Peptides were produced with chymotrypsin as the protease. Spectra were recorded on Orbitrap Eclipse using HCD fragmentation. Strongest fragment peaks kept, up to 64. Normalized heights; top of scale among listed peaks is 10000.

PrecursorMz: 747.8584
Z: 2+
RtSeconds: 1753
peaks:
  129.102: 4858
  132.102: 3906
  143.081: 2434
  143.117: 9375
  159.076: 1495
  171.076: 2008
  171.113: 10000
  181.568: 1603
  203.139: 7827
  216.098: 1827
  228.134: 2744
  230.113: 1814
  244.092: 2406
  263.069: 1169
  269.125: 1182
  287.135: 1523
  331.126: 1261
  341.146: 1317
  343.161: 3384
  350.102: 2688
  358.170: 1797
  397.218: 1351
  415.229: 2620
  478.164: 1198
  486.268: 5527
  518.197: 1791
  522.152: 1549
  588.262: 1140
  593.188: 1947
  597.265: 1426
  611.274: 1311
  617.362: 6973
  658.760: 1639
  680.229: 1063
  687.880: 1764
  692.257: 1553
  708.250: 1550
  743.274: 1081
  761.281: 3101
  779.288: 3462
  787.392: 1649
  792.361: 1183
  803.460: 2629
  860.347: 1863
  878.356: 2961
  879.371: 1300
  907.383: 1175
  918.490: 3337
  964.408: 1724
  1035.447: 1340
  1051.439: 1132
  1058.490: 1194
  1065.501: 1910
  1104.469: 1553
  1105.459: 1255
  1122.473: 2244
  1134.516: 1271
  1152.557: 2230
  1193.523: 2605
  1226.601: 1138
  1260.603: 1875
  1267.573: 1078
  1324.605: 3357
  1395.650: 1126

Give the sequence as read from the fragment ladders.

The precursor has m/z 747.8584 and charge 2+, which gives a neutral mass of 1493.702 Da.

Series: y; read from: C-terminus; start: water plus a proton (19.018):
y1 132.102: +113.084 = L/I
y2 203.139: +71.037 = A
y? 617.362: +414.223 = an unresolved gap
y? 803.460: +186.098 = maybe W, or S + V; order not shown
y? 918.490: +115.030 = D
y? 1152.557: +234.067 = maybe M(+15.99) + S; order not shown
y? 1267.573: +115.016 = D
y? 1324.605: +57.032 = G
y? 1395.650: +71.045 = A
Step from the final y ion to the whole peptide (MH+): 99.06 = V

b series, reading in from the N-terminus, initial value a proton (1.007):
b2 171.113: +170.106 = maybe A + V, or G + L/I; order not shown
b3 228.134: +57.021 = G
b4 343.161: +115.027 = D
b? 692.257: +349.096 = an unresolved gap
b? 779.288: +87.031 = S
b? 878.356: +99.068 = V
b? 1134.516: +256.160 = maybe K + Q; order not shown

Between the cleavages of b 1134.516 and y 203.139, by the precursor mass: 158.06 = maybe A + S, or G + T; order not shown

Together the steps give VAGD{234.067}DSV{256.160}{158.06}AL, with each open stretch written as its mass. L stands for leucine or isoleucine, which have the same mass.

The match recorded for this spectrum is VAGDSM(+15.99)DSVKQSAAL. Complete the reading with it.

SM(+15.99) accounts for the 234.067 gap (calc. 234.067).
KQ accounts for the 256.160 gap (calc. 256.154).
SA accounts for the 158.06 gap (calc. 158.069).
The whole peptide comes to 1493.703 Da, against 1493.702 measured.

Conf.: confident
What each peak is: {"y1 +L": 132.10, "y2 +A": 203.14, "y6": 617.36, "y8 +SV": 803.46, "y9 +D": 918.49, "y11 +SM(+15.99)": 1152.56, "y12 +D": 1267.57, "y13 +G": 1324.61, "y14 +A": 1395.65, "b2 +VA": 171.11, "b3 +G": 228.13, "b4 +D": 343.16, "b7 +SM(+15.99)D": 692.26, "b8 +S": 779.29, "b9 +V": 878.36, "b11 +KQ": 1134.52, "b12 2+ +S": 611.27, "y13-CH4SO": 1260.60, "b8-H2O": 761.28, "b9-H2O": 860.35, "a2": 143.12, "int. AA": 143.08, "int. SA": 159.08, "int. QS": 216.10, "int. SAA": 230.11, "int. AGD": 244.09, "int. M(+15.99)D": 263.07, "int. QSA-H2O": 269.13, "int. QSA": 287.14, "int. AGDS": 331.13, "int. DSM(+15.99)": 350.10, "int. QSAA": 358.17, "int. KQSA": 415.23}